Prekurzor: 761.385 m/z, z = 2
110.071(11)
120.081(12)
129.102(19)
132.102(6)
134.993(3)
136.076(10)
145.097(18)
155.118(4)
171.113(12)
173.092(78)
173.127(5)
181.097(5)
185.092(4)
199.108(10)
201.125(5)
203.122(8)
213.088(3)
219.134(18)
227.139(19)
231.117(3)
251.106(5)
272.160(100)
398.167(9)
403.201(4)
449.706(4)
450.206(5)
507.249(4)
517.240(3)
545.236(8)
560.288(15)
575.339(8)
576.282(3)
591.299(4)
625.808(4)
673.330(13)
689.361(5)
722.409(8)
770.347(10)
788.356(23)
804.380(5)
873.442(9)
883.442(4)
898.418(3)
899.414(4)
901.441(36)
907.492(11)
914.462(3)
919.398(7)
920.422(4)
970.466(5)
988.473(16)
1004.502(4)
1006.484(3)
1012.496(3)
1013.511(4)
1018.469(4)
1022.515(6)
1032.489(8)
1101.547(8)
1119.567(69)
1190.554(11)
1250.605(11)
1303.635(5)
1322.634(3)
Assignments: {"132.10": "y1+", "219.13": "y2+", "575.34": "y5+", "722.41": "y6+", "907.49": "y8+", "1022.52": "y9+", "1119.57": "y10+", "560.29": "y10++", "1250.61": "y11+", "625.81": "y11++", "173.09": "b2+", "272.16": "b3+", "403.20": "b4+", "1190.55": "b11+", "1303.64": "b12+", "201.13": "y2-H2O+", "1004.50": "y9-H2O+", "145.10": "a2+", "171.11": "int. AV", "185.09": "int. PD-CO", "203.12": "int. VM-CO", "213.09": "int. PD", "231.12": "int. VM", "398.17": "int. PDGQ", "545.24": "int. PDGQF", "673.33": "int. PDGQFK", "120.08": "immonium F"}
First choice: TAVMPDGQFKDISL 99%
Elemental formula: C67H108N16O22S
Calculated monoisotopic mass: 1520.7545 Da
Explained intensity: 62%
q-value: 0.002
Protein match: Peroxiredoxin-1 (PRDX1, Q06830)
Residues: 18-31
Neutral mass: 1520.755 Da

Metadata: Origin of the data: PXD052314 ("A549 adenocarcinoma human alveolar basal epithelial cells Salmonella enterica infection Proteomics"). Species in the dataset: Escherichia coli and Homo sapiens. Sample conditions: strain: A549; material: cells. The peptides were not produced by a protease digestion step. MS/MS on Orbitrap Exploris 480, fragmentation by HCD.